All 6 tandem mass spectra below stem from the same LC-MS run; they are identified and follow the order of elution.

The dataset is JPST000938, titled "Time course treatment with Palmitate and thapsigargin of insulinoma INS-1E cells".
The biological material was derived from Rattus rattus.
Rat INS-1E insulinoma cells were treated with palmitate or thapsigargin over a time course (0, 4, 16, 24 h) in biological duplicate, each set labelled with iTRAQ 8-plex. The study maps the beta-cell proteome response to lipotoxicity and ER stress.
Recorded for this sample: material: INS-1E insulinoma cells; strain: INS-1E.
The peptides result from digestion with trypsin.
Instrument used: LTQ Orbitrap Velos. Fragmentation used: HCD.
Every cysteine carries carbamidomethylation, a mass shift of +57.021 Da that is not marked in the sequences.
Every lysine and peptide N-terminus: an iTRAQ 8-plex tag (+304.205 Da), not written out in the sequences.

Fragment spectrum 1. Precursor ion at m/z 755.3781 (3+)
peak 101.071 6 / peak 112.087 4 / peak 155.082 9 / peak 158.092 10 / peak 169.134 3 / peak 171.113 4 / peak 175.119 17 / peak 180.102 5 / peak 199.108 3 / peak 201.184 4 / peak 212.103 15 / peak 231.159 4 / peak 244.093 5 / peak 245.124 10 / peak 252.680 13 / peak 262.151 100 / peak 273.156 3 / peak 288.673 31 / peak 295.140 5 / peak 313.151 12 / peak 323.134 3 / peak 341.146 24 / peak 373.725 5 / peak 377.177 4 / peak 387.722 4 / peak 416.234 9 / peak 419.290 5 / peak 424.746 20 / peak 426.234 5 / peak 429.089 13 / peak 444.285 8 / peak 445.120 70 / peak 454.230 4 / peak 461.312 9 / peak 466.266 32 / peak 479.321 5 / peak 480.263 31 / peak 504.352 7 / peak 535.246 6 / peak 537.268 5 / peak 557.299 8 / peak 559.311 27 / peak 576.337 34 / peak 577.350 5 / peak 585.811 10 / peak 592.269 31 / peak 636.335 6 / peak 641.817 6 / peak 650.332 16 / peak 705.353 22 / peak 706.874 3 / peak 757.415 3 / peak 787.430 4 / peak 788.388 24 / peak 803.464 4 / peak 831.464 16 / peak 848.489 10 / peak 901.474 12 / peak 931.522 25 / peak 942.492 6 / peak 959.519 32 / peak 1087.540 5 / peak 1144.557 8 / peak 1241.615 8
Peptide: RDPTGQPGGELM[Oxidation]LGGTDSR
Conf.: 99%
Ions assigned: 101.07 [immonium Q]; 112.09 [immonium R-NH3]; 155.08 [internal-PG]; 158.09 [y1-NH3+]; 171.11 [internal-LG]; 175.12 [y1+]; 199.11 [internal-PT]; 212.10 [internal-PGG]; 231.16 [b1++]; 244.09 [internal-GGE]; 245.12 [y2-NH3+]; 262.15 [y2+]; 288.67 [b2++]; 341.15 [internal-PGGE]; 377.18 [y3+]; 387.72 [b4++]; 416.23 [b5++]; 454.23 [internal-PGGEL]; 461.31 [b1+]; 480.26 [b6++]; 535.25 [y5+]; 557.30 [b8++]; 559.31 [b2-NH3+]; 576.34 [b2+]; 577.35 [b2+ isotope]; 585.81 [b9++]; 592.27 [y6+]; 641.82 [b10-NH3++]; 650.33 [b10++]; 705.35 [y7+]; 706.87 [b11++]; 757.42 [b4-NH3+]; 788.39 [y8-CH4SO+]; 803.46 [a5+]; 831.46 [b5+]; 901.47 [y9-CH4SO+]; 931.52 [a6+]; 942.49 [b6-NH3+]; 959.52 [b6+]; 1087.54 [y11-CH4SO+]; 1144.56 [y12-CH4SO+]; 1241.62 [y13-CH4SO+]

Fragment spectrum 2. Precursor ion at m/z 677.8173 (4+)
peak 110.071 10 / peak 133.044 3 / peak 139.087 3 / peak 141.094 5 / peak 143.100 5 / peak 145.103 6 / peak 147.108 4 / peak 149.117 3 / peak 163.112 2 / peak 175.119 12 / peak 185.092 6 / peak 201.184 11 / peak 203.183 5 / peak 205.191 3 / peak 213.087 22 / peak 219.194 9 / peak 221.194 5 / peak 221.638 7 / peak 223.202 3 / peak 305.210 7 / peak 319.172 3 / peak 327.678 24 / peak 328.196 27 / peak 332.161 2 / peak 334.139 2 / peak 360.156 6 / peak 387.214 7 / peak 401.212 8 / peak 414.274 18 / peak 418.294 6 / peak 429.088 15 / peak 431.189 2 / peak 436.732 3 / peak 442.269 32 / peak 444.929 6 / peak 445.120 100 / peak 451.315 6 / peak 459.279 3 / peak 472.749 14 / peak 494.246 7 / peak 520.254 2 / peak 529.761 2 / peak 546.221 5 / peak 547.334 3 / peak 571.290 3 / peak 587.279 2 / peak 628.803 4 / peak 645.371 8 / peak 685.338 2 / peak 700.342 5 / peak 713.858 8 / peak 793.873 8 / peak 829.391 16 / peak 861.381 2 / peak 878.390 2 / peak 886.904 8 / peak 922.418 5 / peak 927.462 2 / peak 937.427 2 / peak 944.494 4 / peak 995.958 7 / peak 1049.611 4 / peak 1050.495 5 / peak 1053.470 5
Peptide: HPDFADACGLM[Oxidation]NN[Deamidated]NIEEQRR
Conf.: 85%
Competing matches: none of these - 15%
Ions assigned: 110.07 [immonium H]; 133.04 [immonium C(cam)]; 175.12 [y1+]; 221.64 [b1++]; 305.21 [cleaved tag]; 327.68 [b3++]; 334.14 [internal-DFA]; 360.16 [internal-PDF]; 401.21 [b4++]; 414.27 [a1+]; 431.19 [internal-PDFA]; 436.73 [b5++]; 442.27 [b1+]; 459.28 [y3+]; 472.75 [y7++]; 494.25 [b6++]; 529.76 [b7++]; 546.22 [internal-PDFAD]; 571.29 [y4-NH3+]; 587.28 [y9++]; 700.34 [y5-NH3+]; 829.39 [y14-CH4SO++]; 861.38 [y14++]; 927.46 [y7-NH3+]; 944.49 [y7+]

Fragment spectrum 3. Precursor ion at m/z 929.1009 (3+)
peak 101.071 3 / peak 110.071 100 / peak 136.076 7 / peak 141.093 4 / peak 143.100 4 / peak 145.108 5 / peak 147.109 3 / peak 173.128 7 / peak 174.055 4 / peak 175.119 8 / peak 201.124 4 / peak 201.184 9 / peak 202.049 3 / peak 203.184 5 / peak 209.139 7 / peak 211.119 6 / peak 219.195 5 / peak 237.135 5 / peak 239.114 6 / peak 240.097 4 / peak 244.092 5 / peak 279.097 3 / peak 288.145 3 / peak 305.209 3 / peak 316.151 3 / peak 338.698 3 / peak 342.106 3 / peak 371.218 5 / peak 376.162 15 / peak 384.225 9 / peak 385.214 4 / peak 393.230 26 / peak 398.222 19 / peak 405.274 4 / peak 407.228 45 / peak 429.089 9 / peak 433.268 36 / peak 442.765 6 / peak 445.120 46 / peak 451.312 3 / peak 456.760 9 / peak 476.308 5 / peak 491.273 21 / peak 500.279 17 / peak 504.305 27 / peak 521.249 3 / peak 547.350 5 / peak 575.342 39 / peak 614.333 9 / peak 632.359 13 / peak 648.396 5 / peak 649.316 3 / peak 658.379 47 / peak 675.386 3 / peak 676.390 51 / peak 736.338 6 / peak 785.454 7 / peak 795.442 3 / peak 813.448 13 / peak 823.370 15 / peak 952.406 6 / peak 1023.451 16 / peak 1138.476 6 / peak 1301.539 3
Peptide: QAATHVSLDQEYDAESSQQW[Dioxidation]R
Conf.: 90%
Ions assigned: 101.07 [immonium Q]; 110.07 [immonium H]; 136.08 [immonium Y]; 173.13 [internal-SL-CO]; 175.12 [y1+]; 201.12 [internal-SL]; 209.14 [internal-HV-CO]; 211.12 [internal-TH-CO]; 237.14 [internal-HV]; 239.11 [internal-TH]; 244.09 [internal-DQ]; 279.10 [internal-YD]; 305.21 [cleaved tag]; 316.15 [internal-SLD]; 376.16 [y2-NH3+]; 398.22 [b5-H2O++]; 405.27 [a1+]; 407.23 [b5++]; 433.27 [b1+]; 456.76 [b6++]; 476.31 [a2+]; 491.27 [b7-H2O++]; 500.28 [b7++]; 504.31 [b2+]; 521.25 [y3+]; 547.35 [a3+]; 575.34 [b3+]; 614.33 [b9++]; 648.40 [a4+]; 649.32 [y4+]; 658.38 [b4-H2O+]; 676.39 [b4+]; 736.34 [y5+]; 785.45 [a5+]; 795.44 [b5-H2O+]; 813.45 [b5+]; 823.37 [y6+]; 952.41 [y7+]; 1023.45 [y8+]; 1138.48 [y9+]; 1301.54 [y10+]

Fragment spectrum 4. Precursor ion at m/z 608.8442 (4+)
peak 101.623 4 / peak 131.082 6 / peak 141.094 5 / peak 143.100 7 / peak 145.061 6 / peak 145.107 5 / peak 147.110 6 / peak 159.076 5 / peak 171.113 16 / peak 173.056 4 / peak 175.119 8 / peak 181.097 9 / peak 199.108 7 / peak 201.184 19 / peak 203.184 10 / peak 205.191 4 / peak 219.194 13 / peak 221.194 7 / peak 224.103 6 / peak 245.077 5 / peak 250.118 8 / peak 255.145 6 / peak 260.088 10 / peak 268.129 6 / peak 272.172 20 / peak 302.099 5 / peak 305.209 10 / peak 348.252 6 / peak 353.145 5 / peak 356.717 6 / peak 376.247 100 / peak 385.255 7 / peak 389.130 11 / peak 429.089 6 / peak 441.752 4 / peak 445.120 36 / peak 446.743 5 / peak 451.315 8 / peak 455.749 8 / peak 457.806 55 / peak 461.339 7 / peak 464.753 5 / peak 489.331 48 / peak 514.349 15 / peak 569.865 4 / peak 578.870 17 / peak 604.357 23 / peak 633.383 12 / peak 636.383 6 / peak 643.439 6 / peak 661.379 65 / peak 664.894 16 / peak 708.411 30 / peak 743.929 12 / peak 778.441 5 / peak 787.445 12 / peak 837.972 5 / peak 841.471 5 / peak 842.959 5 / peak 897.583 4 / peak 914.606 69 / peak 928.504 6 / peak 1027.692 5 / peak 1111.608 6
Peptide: AINGPTSASGDEIPKLPR as its M+1 isotope
Conf.: 90%
Ions assigned: 131.08 [internal-SA-CO]; 145.06 [internal-SG]; 159.08 [internal-SA]; 171.11 [internal-PT-CO]; 173.06 [internal-GD]; 175.12 [y1+]; 181.10 [internal-PT-H2O]; 199.11 [internal-PT]; 245.08 [internal-DE]; 255.15 [y2-NH3+]; 260.09 [internal-SGD]; 272.17 [y2+]; 302.10 [internal-GDE]; 305.21 [cleaved tag]; 348.25 [a1+]; 376.25 [b1+]; 385.26 [y3+]; 389.13 [internal-SGDE]; 457.81 [y5++]; 461.34 [a2+]; 489.33 [b2+]; 514.35 [y6++]; 569.87 [y7-H2O++]; 578.87 [y7++]; 636.38 [y8++]; 643.44 [internal-IPK]; 664.89 [y9++]; 708.41 [y10++]; 743.93 [y11++]; 778.44 [y12-H2O++]; 787.45 [y12++]; 837.97 [y13++]; 841.47 [b6-NH3+]; 897.58 [y5-NH3+]; 914.61 [y5+]; 928.50 [b7-NH3+]; 1027.69 [y6+]

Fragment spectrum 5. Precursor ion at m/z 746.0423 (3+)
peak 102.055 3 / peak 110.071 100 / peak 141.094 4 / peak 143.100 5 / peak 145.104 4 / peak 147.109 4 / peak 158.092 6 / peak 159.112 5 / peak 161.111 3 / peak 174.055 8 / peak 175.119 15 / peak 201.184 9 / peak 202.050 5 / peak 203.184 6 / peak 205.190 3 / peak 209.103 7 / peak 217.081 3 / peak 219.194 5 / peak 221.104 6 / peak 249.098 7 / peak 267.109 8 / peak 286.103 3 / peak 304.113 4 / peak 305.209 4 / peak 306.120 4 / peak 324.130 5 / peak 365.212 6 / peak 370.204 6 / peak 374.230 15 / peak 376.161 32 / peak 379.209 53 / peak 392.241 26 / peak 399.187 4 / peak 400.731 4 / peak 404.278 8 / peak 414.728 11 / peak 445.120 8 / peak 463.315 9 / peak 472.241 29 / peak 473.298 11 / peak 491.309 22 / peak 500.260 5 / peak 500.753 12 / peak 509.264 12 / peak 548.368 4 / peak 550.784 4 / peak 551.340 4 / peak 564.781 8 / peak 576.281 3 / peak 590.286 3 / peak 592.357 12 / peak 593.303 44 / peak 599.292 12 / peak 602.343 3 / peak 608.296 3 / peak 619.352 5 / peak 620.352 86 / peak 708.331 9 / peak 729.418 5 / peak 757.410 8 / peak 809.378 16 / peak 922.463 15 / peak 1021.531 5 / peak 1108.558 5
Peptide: SVEHADGQSVLTDSLW[Dioxidation]R
Conf.: 90%
Ions assigned: 102.06 [immonium E]; 110.07 [immonium H]; 158.09 [y1-NH3+]; 175.12 [y1+]; 209.10 [internal-HA]; 217.08 [internal-TD]; 249.10 [internal-EH-H2O]; 267.11 [internal-EH]; 286.10 [internal-TDS-H2O]; 304.11 [internal-TDS]; 305.21 [cleaved tag]; 324.13 [internal-HAD]; 370.20 [b4-H2O++]; 376.16 [y2-NH3+]; 379.21 [b4++]; 392.24 [b1+]; 414.73 [b5++]; 463.32 [a2+]; 472.24 [b6++]; 473.30 [b2-H2O+]; 491.31 [b2+]; 500.75 [b7++]; 564.78 [b8++]; 576.28 [y4-NH3+]; 592.36 [a3+]; 593.30 [y4+]; 599.29 [b9-H2O++]; 602.34 [b3-H2O+]; 608.30 [b9++]; 620.35 [b3+]; 708.33 [y5+]; 729.42 [a4+]; 757.41 [b4+]; 809.38 [y6+]; 922.46 [y7+]; 1021.53 [y8+]; 1108.56 [y9+]

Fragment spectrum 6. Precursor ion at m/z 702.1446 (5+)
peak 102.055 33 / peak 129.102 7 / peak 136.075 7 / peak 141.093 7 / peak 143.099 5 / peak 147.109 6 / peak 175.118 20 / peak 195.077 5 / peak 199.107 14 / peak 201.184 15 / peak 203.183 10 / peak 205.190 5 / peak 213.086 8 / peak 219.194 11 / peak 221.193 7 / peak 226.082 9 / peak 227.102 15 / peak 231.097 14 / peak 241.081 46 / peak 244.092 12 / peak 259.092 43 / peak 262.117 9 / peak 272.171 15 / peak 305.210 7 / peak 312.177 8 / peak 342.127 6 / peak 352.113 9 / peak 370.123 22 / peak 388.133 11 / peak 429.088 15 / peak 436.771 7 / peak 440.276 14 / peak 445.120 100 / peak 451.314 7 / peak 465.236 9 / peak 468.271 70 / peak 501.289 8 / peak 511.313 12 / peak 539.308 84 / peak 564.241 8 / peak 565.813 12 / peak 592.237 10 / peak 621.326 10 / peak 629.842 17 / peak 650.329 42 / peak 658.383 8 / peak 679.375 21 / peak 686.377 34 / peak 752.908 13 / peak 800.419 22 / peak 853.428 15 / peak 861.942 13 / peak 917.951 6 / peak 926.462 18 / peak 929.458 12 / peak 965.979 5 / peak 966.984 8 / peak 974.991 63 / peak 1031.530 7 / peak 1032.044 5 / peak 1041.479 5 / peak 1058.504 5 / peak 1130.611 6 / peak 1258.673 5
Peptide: YAFNEEEEELPEW[Dioxidation]FVQEEKQHR
Conf.: 90%
Ions assigned: 102.06 [immonium E]; 136.08 [immonium Y]; 175.12 [y1+]; 199.11 [internal-PE-CO]; 226.08 [internal-NE-H2O]; 227.10 [internal-PE]; 231.10 [internal-EE-CO]; 241.08 [internal-EE-H2O]; 244.09 [internal-NE]; 259.09 [internal-EE]; 262.12 [internal-FN]; 305.21 [cleaved tag]; 312.18 [y2+]; 370.12 [internal-EEE-H2O]; 388.13 [internal-EEE]; 436.77 [y4++]; 440.28 [a1+]; 468.27 [b1+]; 501.29 [y5++]; 511.31 [a2+]; 539.31 [b2+]; 565.81 [y6++]; 592.24 [internal-PEW[Dioxidation]F]; 621.33 [y7-NH3++]; 629.84 [y7++]; 650.33 [y12+++]; 658.38 [a3+]; 679.38 [y8++]; 686.38 [b3+]; 752.91 [y9++]; 800.42 [b4+]; 853.43 [y10-NH3++]; 861.94 [y10++]; 917.95 [y11-NH3++]; 926.46 [y11++]; 929.46 [b5+]; 965.98 [y12-H2O++]; 974.99 [y12++]; 1031.53 [y13++]; 1032.04 [y13++ isotope]; 1041.48 [b6-NH3+]; 1058.50 [b6+]; 1130.61 [y6+]; 1258.67 [y7+]